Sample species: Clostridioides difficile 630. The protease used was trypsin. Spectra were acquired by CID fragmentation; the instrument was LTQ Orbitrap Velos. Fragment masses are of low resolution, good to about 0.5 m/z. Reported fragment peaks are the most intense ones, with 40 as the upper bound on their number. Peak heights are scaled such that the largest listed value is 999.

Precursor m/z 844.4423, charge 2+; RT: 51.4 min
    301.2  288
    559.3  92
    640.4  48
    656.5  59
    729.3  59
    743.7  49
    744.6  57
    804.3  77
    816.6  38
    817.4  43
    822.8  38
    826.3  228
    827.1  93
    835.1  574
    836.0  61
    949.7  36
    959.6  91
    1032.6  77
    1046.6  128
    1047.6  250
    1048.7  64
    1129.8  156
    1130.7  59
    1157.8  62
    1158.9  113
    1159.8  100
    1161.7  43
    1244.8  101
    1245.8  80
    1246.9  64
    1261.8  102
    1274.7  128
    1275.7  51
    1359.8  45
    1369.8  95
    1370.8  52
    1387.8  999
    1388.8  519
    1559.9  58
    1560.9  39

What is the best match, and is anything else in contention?
1. KSIDDGLSTDEIIPGK | 99%

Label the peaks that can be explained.
301.2 [y(3)], 559.3 [b(5)], 656.5 [y(6)], 729.3 [b(7)], 816.6 [b(8)], 835.1 [precursor-H2O²⁺], 959.6 [y(9)], 1032.6 [b(10)], 1129.8 [y(11)], 1130.7 [y(11) M+1], 1161.7 [b(11)], 1244.8 [y(12)], 1245.8 [y(12) M+1], 1274.7 [b(12)], 1275.7 [b(12) M+1], 1369.8 [b(13)-H2O], 1387.8 [b(13)], 1388.8 [b(13) M+1], 1559.9 [y(15)], 1560.9 [y(15) M+1]

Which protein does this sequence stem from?
L-serine dehydratase (sdaB, Q17ZW7), residues 169 to 184.

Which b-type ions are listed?
b5, b7, b8, b10, b11, b12 and b13.

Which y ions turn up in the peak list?
y3, y6, y9, y11, y12 and y15.

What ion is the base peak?
The signal at m/z 1387.8 is annotated b(13): the first 13 residues (KSIDDGLSTDEII), charge 1+.